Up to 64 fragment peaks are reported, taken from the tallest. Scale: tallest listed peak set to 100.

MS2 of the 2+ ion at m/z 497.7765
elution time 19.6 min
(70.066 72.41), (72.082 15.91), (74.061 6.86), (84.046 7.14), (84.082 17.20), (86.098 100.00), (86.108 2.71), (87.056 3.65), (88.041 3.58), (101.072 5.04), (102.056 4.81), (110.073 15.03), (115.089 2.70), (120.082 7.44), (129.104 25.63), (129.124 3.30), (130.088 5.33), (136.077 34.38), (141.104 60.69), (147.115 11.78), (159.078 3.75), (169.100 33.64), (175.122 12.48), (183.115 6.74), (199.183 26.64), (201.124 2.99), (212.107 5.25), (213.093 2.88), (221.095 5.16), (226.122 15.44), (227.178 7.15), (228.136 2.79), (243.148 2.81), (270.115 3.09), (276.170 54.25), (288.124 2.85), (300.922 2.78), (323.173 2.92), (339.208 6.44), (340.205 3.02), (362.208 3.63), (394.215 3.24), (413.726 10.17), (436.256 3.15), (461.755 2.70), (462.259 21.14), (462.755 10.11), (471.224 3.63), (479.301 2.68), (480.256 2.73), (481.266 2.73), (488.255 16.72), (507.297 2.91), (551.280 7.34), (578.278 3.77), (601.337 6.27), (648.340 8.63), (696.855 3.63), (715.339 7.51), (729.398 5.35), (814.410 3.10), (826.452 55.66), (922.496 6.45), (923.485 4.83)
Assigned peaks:
ion	m/z
y1 +R	175.12
y2 +T	276.17
y4 +PD	488.26
y5 +I	601.34
y6 +Q	729.40
y7 +P	826.45
y7 2+	413.73
y8 2+ +P	462.26
b2 +AP	169.10
b4 +PQ	394.22
b5 +I	507.30
y4-NH3	471.22
a2	141.10
a5	479.30
int PQ	226.12
int PPQ	323.17
int PQI	339.21
int PPQIPD	648.34
immonium P	70.07
immonium T	74.06
immonium Q-NH3	84.05
immonium L/I	86.10
immonium D	88.04
immonium Q	101.07
Match: APPQIPDTR - 0.99
Modified residues: none
Precursor mass error: +14.2 ppm
Bond coverage: 7 of 8
Source protein: Chromatin modification-related protein MEAF6 (MEAF6, Q9HAF1)
Observed mass: 993.538 Da
Specificity: one end was not made by the enzyme

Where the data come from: The sample was obtained from Homo sapiens. The sample: strain: HK-2; material: cells; treatment: sodium oxalate. Proteins were cut into peptides with trypsin. Note that the data were acquired on Q Exactive with HCD fragmentation.